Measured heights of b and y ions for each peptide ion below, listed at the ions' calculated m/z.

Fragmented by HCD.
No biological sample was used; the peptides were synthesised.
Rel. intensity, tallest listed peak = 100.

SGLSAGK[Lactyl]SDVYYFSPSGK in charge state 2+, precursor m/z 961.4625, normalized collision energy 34
147.113 26 y1
204.134 13 y2
258.145 39 b3
291.166 13 y3
345.177 19 b4
388.219 100 y4
416.214 16 b5
475.251 66 y5
622.320 27 y6
760.384 31 b8
785.383 26 y7
948.446 36 y8
1047.515 15 y9
1162.542 20 y10
1249.573 39 y11
1506.711 26 y13
1577.748 7 y14

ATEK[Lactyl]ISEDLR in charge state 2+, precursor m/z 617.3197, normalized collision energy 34
173.092 10 b2
175.119 13 y1
288.203 66 y2
302.135 2 b3
366.698 1 y6^2
403.230 9 y3
466.756 4 y7^2
473.722 1 b8^2
502.251 11 b4
531.277 1 y8^2
532.273 7 y4
619.305 100 y5
732.389 85 y6
932.505 43 y7
946.436 2 b8
1061.547 31 y8
1162.595 1 y9

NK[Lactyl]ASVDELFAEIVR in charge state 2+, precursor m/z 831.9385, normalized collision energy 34
175.119 34 y1
274.187 7 y2
315.166 100 b2
386.203 36 b3
387.271 14 y3
473.235 9 b4
516.314 9 y4
587.351 15 y5
734.420 23 y6
847.504 17 y7
976.546 30 y8
1076.526 4 b9
1091.573 47 y9
1190.642 25 y10
1277.674 66 y11
1348.711 74 y12

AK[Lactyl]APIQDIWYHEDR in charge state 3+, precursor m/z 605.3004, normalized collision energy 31
175.119 36 y1
272.160 100 b2
278.627 11 y4^2
290.146 11 y2
343.198 34 b3
360.159 4 y5^2
419.188 7 y3
453.199 5 y6^2
509.741 11 y7^2
548.295 6 b9^2
553.334 4 b5
556.247 37 y4
567.254 7 y8^2
631.283 16 y9^2
681.393 1 b6
719.311 34 y5
736.352 34 y11^2
762.878 6 b12^2
771.870 29 y12^2
796.420 5 b7
820.391 1 b13^2
905.390 55 y6
909.504 5 b8
1018.474 20 y7
1133.501 34 y8
1261.560 23 y9
1374.644 8 y10
1471.696 2 y11

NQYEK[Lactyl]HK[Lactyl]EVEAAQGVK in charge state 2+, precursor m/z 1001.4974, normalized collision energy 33
147.113 53 y1
243.109 100 b2
246.181 19 y2
303.203 67 y3
406.172 40 b3
431.261 28 y4
502.298 32 y5
535.215 32 b4
573.336 42 y6
601.278 16 b8^2
634.336 20 y11^2
650.812 11 b9^2
702.378 38 y7
734.394 12 y12^2
735.331 10 b5
750.852 15 b11^2
801.446 36 y8
872.390 33 b6
878.910 15 b14^2
880.447 26 y14^2
930.489 51 y9
1072.506 29 b7
1130.605 64 y10
1201.548 37 b8
1267.664 80 y11
1300.617 25 b9
1429.659 18 b10
1467.780 21 y12
1500.697 19 b11
1571.734 16 b12
1596.823 9 y13
1759.886 9 y14

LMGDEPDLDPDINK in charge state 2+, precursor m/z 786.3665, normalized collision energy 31
147.113 23 y1
245.132 19 b2
261.156 19 y2
302.153 10 b3
374.240 12 y3
417.180 14 b4
465.232 5 y8^2
489.267 3 y4
513.759 10 y9^2
546.223 14 b5
586.320 100 y5
664.304 1 y12^2
701.346 18 y6
758.303 1 b7
814.430 5 y7
871.387 1 b8
929.457 6 y8
986.414 1 b9
1026.510 43 y9
1155.553 3 y10
1198.493 1 b11
1270.580 3 y11
1311.577 2 b12
1327.601 15 y12
1458.642 1 y13

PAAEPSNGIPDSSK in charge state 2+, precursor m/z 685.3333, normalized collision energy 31
147.113 31 y1
169.097 81 b2
234.145 5 y2
240.134 82 b3
321.177 21 y3
369.177 86 b4
436.204 3 y4
501.249 27 y10^2
533.257 100 y5
553.262 4 b6
601.288 1 y12^2
636.807 6 y13^2
646.341 4 y6
703.362 8 y7
724.326 7 b8
817.405 4 y8
837.410 5 b9
904.437 6 y9
934.463 1 b10
1001.490 93 y10
1130.532 10 y11
1201.570 20 y12
1223.554 1 b13
1272.607 5 y13

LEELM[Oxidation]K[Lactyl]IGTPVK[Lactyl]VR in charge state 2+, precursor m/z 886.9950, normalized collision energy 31
175.119 23 y1
243.134 21 b2
274.187 6 y2
372.177 29 b3
473.252 2 b7^2
474.303 13 y3
485.261 16 b4
573.372 1 y4
632.296 7 b5
670.425 47 y5
750.405 2 b12^2
771.472 4 y6
828.494 100 y7
832.412 8 b6
941.578 36 y8
945.496 7 b7
1141.694 25 y9
1288.729 5 y10

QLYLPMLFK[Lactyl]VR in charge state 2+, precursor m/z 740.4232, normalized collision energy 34
175.119 9 y1
242.150 17 b2
274.187 1 y2
405.213 20 b3
474.303 2 y3
481.778 4 y7^2
518.297 1 b4
621.372 6 y4
734.456 9 y5
865.496 7 y6
962.549 100 y7
1075.633 17 y8
1238.697 28 y9
1305.728 1 b10
1351.781 1 y10

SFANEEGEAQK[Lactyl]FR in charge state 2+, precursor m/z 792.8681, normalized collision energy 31
175.119 79 y1
235.108 100 b2
306.145 19 b3
322.187 32 y2
420.188 9 b4
454.235 9 y7^2
522.303 18 y3
549.230 1 b5
632.278 1 b11^2
650.362 10 y4
675.818 2 y11^2
721.399 16 y5
735.294 3 b7
850.442 12 y6
907.463 23 y7
935.374 3 b9
1036.506 15 y8
1165.548 13 y9
1279.591 3 y10
1350.628 1 y11

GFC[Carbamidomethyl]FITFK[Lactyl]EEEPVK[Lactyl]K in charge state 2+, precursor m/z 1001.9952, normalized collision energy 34
147.113 24 y1
205.097 14 b2
347.229 50 y2
365.128 24 b3
446.297 5 y3
543.350 100 y4
672.393 12 y5
801.435 29 y6
930.478 17 y7
1130.594 29 y8
1277.662 21 y9
1378.710 47 y10
1491.794 7 y11

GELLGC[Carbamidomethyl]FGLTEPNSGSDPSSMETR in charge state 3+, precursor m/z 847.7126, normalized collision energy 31
175.119 18 y1
187.071 14 b2
276.167 15 y2
300.155 38 b3
404.187 21 y7^2
405.209 9 y3
413.239 4 b4
461.700 4 y8^2
470.261 3 b5
533.727 2 y10^2
536.250 8 y4
623.282 12 y5
630.292 6 b6
634.265 1 y12^2
682.791 21 y13^2
710.314 17 y6
747.312 6 y14^2
777.360 2 b7
797.836 1 y15^2
807.367 100 y7
834.381 5 b8
922.393 18 y8
947.466 5 b9
956.423 1 y18^2
1009.425 5 y9
1048.513 1 b10
1066.447 17 y10
1153.479 13 y11
1177.556 4 b11
1267.522 4 y12
1364.575 12 y13
1388.651 1 b13
1475.683 1 b14
1493.617 1 y14
1532.705 1 b15
1594.665 1 y15